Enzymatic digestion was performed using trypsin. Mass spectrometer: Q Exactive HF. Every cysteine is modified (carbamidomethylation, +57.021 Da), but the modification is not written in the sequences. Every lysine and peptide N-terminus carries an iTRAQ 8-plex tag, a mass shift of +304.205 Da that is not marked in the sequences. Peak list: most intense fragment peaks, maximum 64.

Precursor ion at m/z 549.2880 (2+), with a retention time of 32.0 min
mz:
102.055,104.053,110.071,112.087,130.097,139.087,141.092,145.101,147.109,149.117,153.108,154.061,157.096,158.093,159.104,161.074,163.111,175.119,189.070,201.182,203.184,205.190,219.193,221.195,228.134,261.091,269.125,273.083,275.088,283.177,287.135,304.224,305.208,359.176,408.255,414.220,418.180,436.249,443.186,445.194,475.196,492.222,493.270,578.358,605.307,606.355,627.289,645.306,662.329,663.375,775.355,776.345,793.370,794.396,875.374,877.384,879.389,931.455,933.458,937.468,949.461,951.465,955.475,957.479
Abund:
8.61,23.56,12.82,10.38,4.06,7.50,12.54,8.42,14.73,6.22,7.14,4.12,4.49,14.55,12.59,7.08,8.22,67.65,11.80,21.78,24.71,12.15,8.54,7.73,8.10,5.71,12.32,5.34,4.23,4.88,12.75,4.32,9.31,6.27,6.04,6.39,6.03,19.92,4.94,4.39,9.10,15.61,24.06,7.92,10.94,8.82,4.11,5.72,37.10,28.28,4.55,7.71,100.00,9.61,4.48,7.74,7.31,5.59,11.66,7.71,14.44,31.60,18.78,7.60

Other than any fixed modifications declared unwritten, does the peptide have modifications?
Negative.

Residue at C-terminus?
Residue: arginine (R).

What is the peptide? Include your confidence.
MGLGMER - 0.99

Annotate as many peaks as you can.
175.12 y1
662.33 y6
663.38 b4
493.27 b2
104.05 imm(M)
436.25 b1
492.22 y4
158.09 y1-NH3
287.14 y2-NH3
605.31 y5
112.09 imm(R-NH3)
475.20 y4-NH3
606.36 b3
102.06 imm(E)
228.13 int GLG
578.36 a3
359.18 int GLGM
408.26 a1
418.18 y3-NH3
645.31 y6-NH3

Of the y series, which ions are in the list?
y1, y4, y5 and y6.